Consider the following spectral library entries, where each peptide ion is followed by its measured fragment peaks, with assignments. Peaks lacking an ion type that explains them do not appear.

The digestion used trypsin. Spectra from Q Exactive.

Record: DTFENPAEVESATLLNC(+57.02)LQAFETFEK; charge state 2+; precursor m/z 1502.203
249.124 (15.3) internal-TF
276.156 (12.4) y2
277.119 (27.0) internal-FE
298.140 (61.9) internal-PAE
346.141 (47.7) b3-H2O
391.161 (15.0) internal-FEN
397.207 (26.3) internal-PAEV
412.183 (27.2) internal-ENPA
423.224 (22.1) y3
493.196 (13.4) b4
524.273 (69.8) y4
653.315 (51.9) y5
800.381 (81.7) y6
871.416 (74.4) y7
887.347 (18.1) b8-NH3
904.368 (28.6) b8
982.464 (20.3) y8-NH3
999.480 (64.9) y8
1003.436 (25.2) b9
1112.557 (17.8) y9
1272.585 (25.6) y10
1386.648 (100.0) y11
1499.711 (93.4) y12
1612.804 (49.6) y13
1713.843 (79.5) y14
1871.915 (30.5) y16
2100.029 (31.9) y18
Probability: 0.99

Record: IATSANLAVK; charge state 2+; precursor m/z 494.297
72.082 (12.9) Imm-V
74.061 (6.5) Imm-T
84.082 (31.8) Imm-K-NH3
86.097 (100.0) Imm-L/I
129.103 (23.2) y1-H2O
130.087 (5.6) y1-NH3
141.066 (2.8) internal-SA-H2O
147.113 (11.8) y1
157.134 (31.4) a2
159.077 (4.6) internal-SA
173.092 (4.5) internal-AT
185.129 (21.8) b2
200.140 (11.3) internal-NL-CO
228.135 (3.9) internal-NL
246.182 (4.3) y2
273.120 (2.8) internal-SAN
299.172 (5.0) internal-ANL
317.219 (7.2) y3
374.168 (2.9) internal-TSAN
430.303 (4.7) y4
540.280 (4.9) b6-H2O
541.262 (3.5) b6-NH3
544.346 (7.1) y5
558.290 (4.9) b6
615.383 (14.0) y6
702.415 (15.7) y7
803.463 (30.7) y8
856.494 (19.0) y9-H2O
874.501 (13.2) y9
Probability: 0.99

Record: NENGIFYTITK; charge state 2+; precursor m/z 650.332
102.055 (75.8) Imm-E
120.081 (89.7) Imm-F
129.102 (48.8) y1-H2O
130.086 (25.3) y1-NH3
136.076 (36.2) Imm-Y
147.113 (41.3) y1
172.071 (28.6) internal-NG
187.144 (15.8) internal-TI-CO
215.138 (20.3) internal-TI
216.097 (100.0) a2
226.081 (69.5) b2-H2O
227.065 (21.8) b2-NH3
230.149 (24.0) y2-H2O
244.092 (75.2) b2
247.107 (8.5) internal-YT-H2O
248.160 (90.6) y2
261.158 (15.4) internal-IF
265.117 (11.0) internal-YT
283.143 (22.9) internal-FY-CO
285.155 (45.4) internal-NGI
311.137 (27.4) internal-FY
316.186 (10.3) internal-TIT
318.180 (11.4) internal-GIF
341.109 (8.9) b3-NH3
358.135 (9.2) b3
361.244 (38.3) y3
394.175 (50.6) internal-FYT-H2O
412.186 (42.9) internal-FYT
415.156 (14.7) b4
444.282 (7.0) y4-H2O
462.291 (52.5) y4
625.355 (49.6) y5
772.422 (95.7) y6
942.524 (16.7) y8
1056.562 (9.4) y9
Probability: 0.99